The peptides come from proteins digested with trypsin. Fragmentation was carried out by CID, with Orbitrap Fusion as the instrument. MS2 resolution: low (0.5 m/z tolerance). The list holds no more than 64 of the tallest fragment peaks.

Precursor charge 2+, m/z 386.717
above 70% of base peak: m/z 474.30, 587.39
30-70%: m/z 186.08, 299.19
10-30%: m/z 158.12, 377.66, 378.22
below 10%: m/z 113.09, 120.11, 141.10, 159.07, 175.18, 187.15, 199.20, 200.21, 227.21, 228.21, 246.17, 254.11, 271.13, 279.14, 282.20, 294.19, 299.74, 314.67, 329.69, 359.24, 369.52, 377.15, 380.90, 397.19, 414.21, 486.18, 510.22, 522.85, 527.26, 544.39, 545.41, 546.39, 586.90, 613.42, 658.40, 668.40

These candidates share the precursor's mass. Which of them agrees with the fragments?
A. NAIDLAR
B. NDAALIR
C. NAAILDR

Candidate A: NAIDLAR. Matched ions (b and y): 12 for A, 3 for B and 6 for C.

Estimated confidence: 0.99
Peak labels:
mz,ion
158.12,a(2) or y(1)-17
175.18,y(1)
186.08,b(2)
246.17,y(2)
271.13,a(3)
282.20,b(3)-17
294.19,y(5)^2
299.19,b(3)
329.69,y(6)^2
359.24,y(3)
377.66,precursor-18^2
414.21,b(4)
474.30,y(4)
510.22,b(5)-17
527.26,b(5)
587.39,y(5)
658.40,y(6)